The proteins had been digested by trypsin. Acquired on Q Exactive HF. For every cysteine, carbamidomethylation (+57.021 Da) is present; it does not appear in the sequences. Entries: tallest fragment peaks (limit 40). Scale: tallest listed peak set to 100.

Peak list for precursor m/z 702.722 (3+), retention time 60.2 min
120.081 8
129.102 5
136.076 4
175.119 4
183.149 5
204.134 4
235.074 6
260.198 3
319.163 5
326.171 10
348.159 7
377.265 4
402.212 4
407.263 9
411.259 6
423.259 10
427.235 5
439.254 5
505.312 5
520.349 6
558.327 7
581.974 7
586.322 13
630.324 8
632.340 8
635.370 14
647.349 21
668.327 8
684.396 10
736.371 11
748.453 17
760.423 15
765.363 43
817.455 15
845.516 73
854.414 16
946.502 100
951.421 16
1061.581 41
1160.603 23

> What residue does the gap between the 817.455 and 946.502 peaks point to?
Difference 129.047, in line with glutamate (E) (residue mass 129.043).

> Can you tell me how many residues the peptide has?
19 amino acid residues.

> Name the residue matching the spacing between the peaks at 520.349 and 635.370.
The gap equals 115.021 and corresponds to aspartate (D), which has a residue mass of 115.027.

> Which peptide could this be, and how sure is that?
KLSGFNLGEVDTPLDLFIK (prob. 99%)

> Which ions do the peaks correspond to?
120.081 → immonium F
129.102 → y1-H2O
204.134 → y3++
260.198 → y2
326.171 → int PLD
407.263 → y3
423.259 → y7++
439.254 → int PLDL
520.349 → y4
586.322 → int PLDLF
630.324 → b6-NH3
635.370 → y5
647.349 → b6
748.453 → y6
760.423 → b7
817.455 → b8
845.516 → y7
946.502 → b9
1061.581 → y9
1160.603 → b11

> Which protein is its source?
MPN domain-containing protein (PPAR00522_LOCUS14595, A0A7S0V8A5, Polytomella parva), residues 127 to 145; it is shared, with other genes numbering 1.

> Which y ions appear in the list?
y2, y3, y4, y5, y6, y7 and y9.